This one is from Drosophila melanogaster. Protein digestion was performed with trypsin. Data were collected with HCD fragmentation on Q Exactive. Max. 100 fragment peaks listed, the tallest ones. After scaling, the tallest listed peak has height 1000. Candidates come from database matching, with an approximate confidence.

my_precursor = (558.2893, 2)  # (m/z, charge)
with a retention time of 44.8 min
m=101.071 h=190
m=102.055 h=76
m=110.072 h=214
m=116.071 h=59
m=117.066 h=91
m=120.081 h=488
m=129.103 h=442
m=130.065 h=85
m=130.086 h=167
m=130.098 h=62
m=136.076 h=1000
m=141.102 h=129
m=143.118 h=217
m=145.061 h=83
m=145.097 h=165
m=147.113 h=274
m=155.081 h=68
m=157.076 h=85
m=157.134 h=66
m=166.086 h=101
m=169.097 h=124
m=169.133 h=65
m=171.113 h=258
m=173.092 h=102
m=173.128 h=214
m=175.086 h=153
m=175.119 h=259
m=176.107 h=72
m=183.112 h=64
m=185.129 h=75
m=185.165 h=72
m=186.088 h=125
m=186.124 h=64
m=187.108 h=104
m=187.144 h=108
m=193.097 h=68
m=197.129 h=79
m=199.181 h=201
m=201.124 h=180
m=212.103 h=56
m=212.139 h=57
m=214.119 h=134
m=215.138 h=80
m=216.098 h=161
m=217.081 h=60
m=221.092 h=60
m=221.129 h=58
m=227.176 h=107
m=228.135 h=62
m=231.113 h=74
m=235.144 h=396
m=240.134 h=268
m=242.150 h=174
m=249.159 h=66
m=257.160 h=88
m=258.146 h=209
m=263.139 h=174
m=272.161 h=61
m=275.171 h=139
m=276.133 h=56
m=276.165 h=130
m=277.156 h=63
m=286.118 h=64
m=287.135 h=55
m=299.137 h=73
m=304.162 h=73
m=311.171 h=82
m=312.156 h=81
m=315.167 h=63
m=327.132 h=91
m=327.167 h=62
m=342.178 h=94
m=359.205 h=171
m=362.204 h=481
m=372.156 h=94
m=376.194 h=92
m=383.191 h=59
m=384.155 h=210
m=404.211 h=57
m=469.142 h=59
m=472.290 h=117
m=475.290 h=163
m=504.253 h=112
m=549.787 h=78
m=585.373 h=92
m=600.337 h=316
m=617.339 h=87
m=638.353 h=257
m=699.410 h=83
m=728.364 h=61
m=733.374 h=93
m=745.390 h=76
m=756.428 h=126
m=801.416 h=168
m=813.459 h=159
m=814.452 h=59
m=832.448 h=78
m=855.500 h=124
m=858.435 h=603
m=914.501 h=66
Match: GSIGYYLSQK, 99%
Modifications: none
Precursor mass error: -1.6 ppm
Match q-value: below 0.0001
Protein: Nuclear pore complex protein Nup205 (Nup205, Q8IQV9)
Position in protein: 1923-1932
Protein's organism: Drosophila melanogaster
Observed mass: 1114.564 Da
Order taken from the database: G1-S2
Fragment annotation: 101.071 [Q immonium]; 117.066 [a2]; 129.103 [y1-H2O]; 130.086 [y1-NH3]; 136.076 [Y immonium]; 145.061 [b2]; 147.113 [y1]; 240.134 [b3-H2O]; 257.160 [y2-H2O]; 258.146 [b3]; 275.171 [y2]; 315.167 [b4]; 362.204 [y3]; 384.155 [internal GYY]; 475.290 [y4]; 638.353 [y5]; 801.416 [y6]; 858.435 [y7]